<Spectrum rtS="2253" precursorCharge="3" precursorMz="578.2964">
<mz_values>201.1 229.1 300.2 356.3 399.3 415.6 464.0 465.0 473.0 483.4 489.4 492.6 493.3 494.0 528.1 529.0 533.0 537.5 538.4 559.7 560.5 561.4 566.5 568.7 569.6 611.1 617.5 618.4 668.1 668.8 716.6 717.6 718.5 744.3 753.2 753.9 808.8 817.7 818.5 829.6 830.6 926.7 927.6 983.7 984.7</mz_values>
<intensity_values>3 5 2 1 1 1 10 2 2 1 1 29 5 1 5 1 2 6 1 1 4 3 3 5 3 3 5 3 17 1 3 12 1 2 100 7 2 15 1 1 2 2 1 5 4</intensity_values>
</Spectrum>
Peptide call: VEAVNFENPETIKDK
Confidence: near certain, 99%
Chemical formula: C76H121N19O27; Share of listed intensity explained: 71%; Precursor neutral mass: 1731.867 Da; Order not fixed by the main ion series: E7-K15
Fragment matches:
| m/z | ion |
|---|---|
| 201.1 | a2 |
| 229.1 | b2 |
| 300.2 | b3 |
| 464.0 | y8-H2O(2+) |
| 492.6 | b9-NH3(2+) |
| 537.5 | y9(2+) |
| 611.1 | y10(2+) |
| 668.1 | y11(2+) |
| 717.6 | y12(2+) |
| 753.2 | y13(2+) |
| 817.7 | y14(2+) |

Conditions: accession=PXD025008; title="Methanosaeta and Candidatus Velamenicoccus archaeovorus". Sample details: run type: fraction series; organism: Methanosaeta and Candidatus Velamenicoccus archaeovorus (enrichment culture); material: cells; medium: methanogenic medium with limonene as carbon source; fraction: gel slice 01. Proteins were digested with trypsin. Fragmentation: CID; instrument: LTQ Orbitrap Velos. Fragment m/z values are accurate only to about 0.5.